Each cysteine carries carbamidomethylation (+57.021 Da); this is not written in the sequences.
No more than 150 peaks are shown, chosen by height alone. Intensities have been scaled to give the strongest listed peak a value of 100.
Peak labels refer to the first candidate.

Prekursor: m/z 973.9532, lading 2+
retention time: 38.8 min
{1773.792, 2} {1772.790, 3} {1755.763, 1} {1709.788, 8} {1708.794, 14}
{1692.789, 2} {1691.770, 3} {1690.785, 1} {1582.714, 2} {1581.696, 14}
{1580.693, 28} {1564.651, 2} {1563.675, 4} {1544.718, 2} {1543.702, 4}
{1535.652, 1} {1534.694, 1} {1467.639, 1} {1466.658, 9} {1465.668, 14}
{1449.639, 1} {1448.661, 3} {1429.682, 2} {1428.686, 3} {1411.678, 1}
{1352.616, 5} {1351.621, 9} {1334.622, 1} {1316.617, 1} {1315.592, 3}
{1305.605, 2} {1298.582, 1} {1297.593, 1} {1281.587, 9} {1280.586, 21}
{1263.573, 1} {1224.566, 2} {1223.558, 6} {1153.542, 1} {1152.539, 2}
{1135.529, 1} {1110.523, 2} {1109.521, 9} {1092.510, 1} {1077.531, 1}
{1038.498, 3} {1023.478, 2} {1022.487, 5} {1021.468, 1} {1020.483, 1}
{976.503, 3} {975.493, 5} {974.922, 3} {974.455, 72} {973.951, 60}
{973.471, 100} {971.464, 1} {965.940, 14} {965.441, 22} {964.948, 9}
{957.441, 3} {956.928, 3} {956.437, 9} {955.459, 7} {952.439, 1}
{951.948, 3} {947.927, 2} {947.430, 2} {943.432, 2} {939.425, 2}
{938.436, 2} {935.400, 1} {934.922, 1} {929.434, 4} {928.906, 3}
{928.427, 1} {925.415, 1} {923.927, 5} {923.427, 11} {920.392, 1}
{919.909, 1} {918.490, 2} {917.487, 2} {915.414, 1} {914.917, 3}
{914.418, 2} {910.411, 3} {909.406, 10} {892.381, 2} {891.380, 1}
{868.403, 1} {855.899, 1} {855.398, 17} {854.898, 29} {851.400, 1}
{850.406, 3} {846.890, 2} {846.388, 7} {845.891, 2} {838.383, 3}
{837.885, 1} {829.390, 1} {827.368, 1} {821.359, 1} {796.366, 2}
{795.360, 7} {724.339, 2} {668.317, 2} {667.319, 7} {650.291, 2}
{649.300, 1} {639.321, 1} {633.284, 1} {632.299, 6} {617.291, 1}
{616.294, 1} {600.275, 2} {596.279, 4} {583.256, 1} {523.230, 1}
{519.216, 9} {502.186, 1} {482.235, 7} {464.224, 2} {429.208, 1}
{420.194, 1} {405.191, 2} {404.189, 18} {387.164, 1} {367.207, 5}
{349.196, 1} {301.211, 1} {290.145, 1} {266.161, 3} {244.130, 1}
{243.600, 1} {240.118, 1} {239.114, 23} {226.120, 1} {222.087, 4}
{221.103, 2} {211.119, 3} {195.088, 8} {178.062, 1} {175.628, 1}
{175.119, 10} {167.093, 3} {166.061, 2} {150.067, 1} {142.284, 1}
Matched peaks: y1 = 175.12, a2 = 211.12, b2-H2O = 221.10, b2 = 239.11, b2 iso1 = 240.12, internal KD = 244.13, internal HK = 266.16, y2 = 290.15, b3-H2O = 349.20, b3 = 367.21, y3-NH3 = 387.16, y3 = 404.19, y3 iso1 = 405.19, internal KDNA = 429.21, b4-H2O = 464.22, b4 = 482.24, y4-NH3 = 502.19, y4 = 519.22, b5 = 596.28, y5 = 632.30, a6 = 639.32, b6-H2O = 649.30, b6-NH3 = 650.29, b6 = 667.32, b6 iso1 = 668.32, b7 = 724.34, y6 = 795.36, y6 iso1 = 796.37, b8-NH3 = 821.36, b15++ = 829.39, b8 = 838.38, y15-H2O++ = 845.89, y15-NH3++ = 846.39, y15-NH3++ iso1 = 846.89, y15++ = 854.90, y15++ iso1 = 855.40, y15++ iso2 = 855.90, y7-NH3 = 892.38, y7 = 909.41, y7 iso1 = 910.41, y16-H2O++ = 914.42, y16-NH3++ = 914.92, y16-NH3++ iso1 = 915.41, y16++ = 923.43, y16++ iso1 = 923.93, b9 = 925.42, precursor-H2O++ = 964.95, precursor-NH3++ = 965.44, precursor-NH3++ iso1 = 965.94, precursor++ = 973.95, precursor++ iso1 = 974.46, b10-H2O = 1020.48, b10-NH3 = 1021.47, y8 = 1022.49, b10 = 1038.50, y9 = 1109.52, y9 iso1 = 1110.52, b11 = 1152.54, b11 iso1 = 1153.54, y10 = 1223.56, y10 iso1 = 1224.57, y11-NH3 = 1263.57, y11 = 1280.59, y11 iso1 = 1281.59, b12-H2O = 1297.59, b12-NH3 = 1298.58, b12 = 1315.59, y12 = 1351.62, y12 iso1 = 1352.62, b13 = 1428.69, b13 iso1 = 1429.68, y13 = 1465.67, y13 iso1 = 1466.66, b14 = 1543.70, b14 iso1 = 1544.72, y14-NH3 = 1563.68, y14 = 1580.69, y14 iso1 = 1581.70, y15-H2O = 1690.79, y15-NH3 = 1691.77, y15 = 1708.79, y15 iso1 = 1709.79, b16-NH3 = 1755.76, b16 = 1772.79, b16 iso1 = 1773.79
Peptide call: THKDNAGNSLNYIDNDR [confident]
Chemical formula: C79H123N27O31
Backbone bonds with an ion: 16 of 16
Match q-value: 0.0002
Observed mass: 1945.892 Da

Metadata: Taxon: Segatella baroniae B14. For digestion, trypsin was used. How were the spectra acquired? On Q Exactive HF, using HCD.